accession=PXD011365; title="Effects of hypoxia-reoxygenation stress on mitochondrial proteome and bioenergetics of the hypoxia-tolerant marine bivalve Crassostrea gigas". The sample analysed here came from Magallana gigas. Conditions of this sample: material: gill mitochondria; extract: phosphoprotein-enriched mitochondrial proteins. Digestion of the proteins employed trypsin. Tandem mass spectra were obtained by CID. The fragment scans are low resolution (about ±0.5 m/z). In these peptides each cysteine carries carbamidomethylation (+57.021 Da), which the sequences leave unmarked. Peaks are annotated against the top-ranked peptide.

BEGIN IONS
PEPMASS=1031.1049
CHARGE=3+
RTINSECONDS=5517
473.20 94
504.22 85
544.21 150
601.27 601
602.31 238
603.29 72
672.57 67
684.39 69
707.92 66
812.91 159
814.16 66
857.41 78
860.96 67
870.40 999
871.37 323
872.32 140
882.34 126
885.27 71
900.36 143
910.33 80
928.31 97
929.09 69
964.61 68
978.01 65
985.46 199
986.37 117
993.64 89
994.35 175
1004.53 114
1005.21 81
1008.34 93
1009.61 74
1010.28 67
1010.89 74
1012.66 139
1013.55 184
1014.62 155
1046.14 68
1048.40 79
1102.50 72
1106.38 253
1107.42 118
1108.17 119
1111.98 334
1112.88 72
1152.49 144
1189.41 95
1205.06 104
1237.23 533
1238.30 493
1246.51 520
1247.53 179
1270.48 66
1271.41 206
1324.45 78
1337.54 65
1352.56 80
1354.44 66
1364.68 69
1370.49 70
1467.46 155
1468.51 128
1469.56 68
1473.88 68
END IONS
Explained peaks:
  870.40 y8
  601.27 y5
  1237.23 b23-H2O^2 or b11
  871.37 y8 iso1
  1106.38 b10
  602.31 y5 iso1
  812.91 y15^2
  1467.46 b13
  1468.51 b13 iso1
  1107.42 b10 iso1
  928.31 y17^2
  993.64 y18^2
  504.22 y4
  1352.56 b12
  1324.45 a12
  1102.50 b20-H2O^2
  1270.48 y23^2
Top candidate: FSGEMPNEDVMDDPNSQEAQPTAPPMEK 0.90
Elemental formula: C128H195N33O50S3
Calculated monoisotopic mass: 3090.2893 Da
Error: +1.2 ppm
Explained intensity: 41%
Bond coverage: 8 of 27
Precursor neutral mass: 3090.293 Da